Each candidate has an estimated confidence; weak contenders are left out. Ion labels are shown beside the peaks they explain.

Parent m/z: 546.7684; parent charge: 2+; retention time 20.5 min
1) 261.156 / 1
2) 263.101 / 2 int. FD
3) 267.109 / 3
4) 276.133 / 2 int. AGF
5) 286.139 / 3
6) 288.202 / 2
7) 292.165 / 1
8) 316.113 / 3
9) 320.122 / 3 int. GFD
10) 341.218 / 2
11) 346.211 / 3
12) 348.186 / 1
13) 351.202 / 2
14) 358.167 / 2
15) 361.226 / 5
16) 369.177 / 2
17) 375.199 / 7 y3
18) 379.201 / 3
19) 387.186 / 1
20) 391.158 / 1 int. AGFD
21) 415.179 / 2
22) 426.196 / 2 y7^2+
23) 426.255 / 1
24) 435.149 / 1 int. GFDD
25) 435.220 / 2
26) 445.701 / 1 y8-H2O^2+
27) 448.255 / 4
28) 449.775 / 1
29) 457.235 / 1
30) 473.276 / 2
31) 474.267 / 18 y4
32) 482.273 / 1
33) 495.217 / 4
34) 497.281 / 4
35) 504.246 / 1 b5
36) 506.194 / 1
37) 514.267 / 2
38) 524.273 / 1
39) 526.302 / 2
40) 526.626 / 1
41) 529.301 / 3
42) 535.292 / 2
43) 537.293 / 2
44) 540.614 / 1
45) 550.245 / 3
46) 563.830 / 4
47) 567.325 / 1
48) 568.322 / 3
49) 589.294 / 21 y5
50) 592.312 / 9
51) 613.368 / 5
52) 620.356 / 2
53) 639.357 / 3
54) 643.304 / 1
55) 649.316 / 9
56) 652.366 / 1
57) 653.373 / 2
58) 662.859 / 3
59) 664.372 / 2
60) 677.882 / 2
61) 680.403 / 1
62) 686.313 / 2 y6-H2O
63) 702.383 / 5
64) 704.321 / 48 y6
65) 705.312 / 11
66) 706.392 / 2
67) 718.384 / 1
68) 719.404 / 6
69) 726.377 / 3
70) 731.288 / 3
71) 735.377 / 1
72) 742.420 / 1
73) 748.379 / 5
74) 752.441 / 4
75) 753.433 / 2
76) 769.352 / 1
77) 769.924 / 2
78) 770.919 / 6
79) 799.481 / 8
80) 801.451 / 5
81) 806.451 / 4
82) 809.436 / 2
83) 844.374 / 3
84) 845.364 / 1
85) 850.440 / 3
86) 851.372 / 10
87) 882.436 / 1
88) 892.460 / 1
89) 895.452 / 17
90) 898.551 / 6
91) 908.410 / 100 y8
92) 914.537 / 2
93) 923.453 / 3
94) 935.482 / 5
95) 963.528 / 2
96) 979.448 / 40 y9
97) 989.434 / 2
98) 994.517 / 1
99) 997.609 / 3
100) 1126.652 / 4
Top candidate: LAGFDDVEAR (confident, 99%)
Calculated monoisotopic mass: 1091.5247 Da
Mass error: -2.3 ppm
Bond coverage: 7 of 9
Protein match: Peptidase, M13 (Neprilysin) family (MXAN_3440, Q1D6T6)
Precursor neutral mass: 1091.522 Da
Looks chimeric with: VVFVVDSSNK/2 at m/z 547.30, with y2 261.16, b3 346.21, y3 348.19, y4 435.22, y5 550.25, y6 649.32, y7 748.38, y8 895.45, y9 994.52

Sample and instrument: The specimen is from Myxococcus xanthus DK 1622. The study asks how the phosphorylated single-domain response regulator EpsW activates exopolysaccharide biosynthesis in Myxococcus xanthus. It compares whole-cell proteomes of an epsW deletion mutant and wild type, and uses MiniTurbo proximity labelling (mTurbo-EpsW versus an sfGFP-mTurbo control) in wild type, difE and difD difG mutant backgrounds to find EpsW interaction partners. Experimental condition: strain: DK1622 background; material: cells. Digestion: trypsin. Instrument and fragmentation method: Orbitrap Exploris 480, HCD.